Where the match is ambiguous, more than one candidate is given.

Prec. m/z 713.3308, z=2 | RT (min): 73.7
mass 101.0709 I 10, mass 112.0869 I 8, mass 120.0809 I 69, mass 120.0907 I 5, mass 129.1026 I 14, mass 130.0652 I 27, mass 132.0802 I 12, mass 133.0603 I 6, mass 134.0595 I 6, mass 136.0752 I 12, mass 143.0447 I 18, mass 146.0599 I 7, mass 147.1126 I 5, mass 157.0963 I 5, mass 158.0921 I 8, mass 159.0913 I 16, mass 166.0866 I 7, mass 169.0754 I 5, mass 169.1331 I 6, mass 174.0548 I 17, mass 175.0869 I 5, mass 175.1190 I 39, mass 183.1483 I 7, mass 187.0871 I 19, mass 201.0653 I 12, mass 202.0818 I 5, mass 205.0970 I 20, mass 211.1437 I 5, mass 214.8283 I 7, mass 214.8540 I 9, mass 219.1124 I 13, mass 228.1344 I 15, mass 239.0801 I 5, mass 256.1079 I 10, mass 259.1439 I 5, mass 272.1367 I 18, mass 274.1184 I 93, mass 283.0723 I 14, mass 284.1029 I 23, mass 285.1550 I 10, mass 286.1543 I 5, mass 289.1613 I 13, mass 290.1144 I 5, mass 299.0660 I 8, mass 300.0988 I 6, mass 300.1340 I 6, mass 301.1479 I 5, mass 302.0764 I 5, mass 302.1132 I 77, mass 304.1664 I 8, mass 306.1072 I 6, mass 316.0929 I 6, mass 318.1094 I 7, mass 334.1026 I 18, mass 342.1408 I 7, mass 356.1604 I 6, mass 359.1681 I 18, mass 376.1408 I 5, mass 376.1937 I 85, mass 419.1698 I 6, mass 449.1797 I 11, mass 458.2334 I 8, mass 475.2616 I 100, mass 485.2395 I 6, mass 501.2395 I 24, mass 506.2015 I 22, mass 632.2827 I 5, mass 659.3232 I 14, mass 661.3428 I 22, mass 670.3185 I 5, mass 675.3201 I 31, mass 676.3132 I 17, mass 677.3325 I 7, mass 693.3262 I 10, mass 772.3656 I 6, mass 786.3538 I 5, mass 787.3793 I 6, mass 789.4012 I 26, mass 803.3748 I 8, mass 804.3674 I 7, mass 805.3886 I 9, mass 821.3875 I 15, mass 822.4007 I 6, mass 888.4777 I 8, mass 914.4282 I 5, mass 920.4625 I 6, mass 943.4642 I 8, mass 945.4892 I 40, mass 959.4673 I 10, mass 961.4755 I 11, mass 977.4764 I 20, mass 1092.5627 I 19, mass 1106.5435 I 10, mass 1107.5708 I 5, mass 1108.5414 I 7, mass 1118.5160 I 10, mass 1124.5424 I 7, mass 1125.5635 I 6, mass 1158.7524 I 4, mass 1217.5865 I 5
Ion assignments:
  175.1190 y1 +R
  289.1613 y2 +N
  376.1937 y3 +S
  475.2616 y4 +V
  693.3262 y5 +W[+31.9898]
  821.3875 y6 +Q
  920.4625 y7 +V
  977.4764 y8 +G
  1124.5424 y9 +F
  302.1132 b2 +DW
  449.1797 b3 +F
  506.2015 b4 +G
  158.0921 y1-NH3
  272.1367 y2-NH3
  359.1681 y3-NH3
  458.2334 y4-NH3
  675.3201 y5-H2O
  803.3748 y6-H2O
  804.3674 y6-NH3
  959.4673 y8-H2O
  1106.5435 y9-H2O
  284.1029 b2-H2O
  274.1184 a2
  129.1026 int GV-CO
  157.0963 int GV
  202.0818 int SN
  205.0970 int FG
  228.1344 int VQ
  285.1550 int GVQ
  301.1479 int VSN
  304.1664 int FGV
  101.0709 immonium Q
  112.0869 immonium R-NH3
  120.0809 immonium F
  159.0913 immonium W
Rank 1: DWFGVQW[+31.9898]VSNR 0.85
Chemical formula: C65H88N18O19; Share of listed intensity explained: 57%; Backbone bonds with an ion: 9 of 10; Source protein: Rod outer segment membrane protein 1 (Rom1, P32958); Protein positions: 176-186; Precursor neutral mass: 1424.647 Da; Order taken from the database: D1-W2

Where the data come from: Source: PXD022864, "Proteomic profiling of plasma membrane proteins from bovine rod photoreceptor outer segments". Species in the dataset: Bos taurus and Mus musculus. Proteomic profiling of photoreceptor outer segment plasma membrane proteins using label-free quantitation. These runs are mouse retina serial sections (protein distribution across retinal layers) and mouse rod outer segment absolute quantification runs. Recorded for this sample: material: retina serial section; section number: 2. Proteins were proteolysed with trypsin. Data were collected with HCD fragmentation on Q Exactive HF.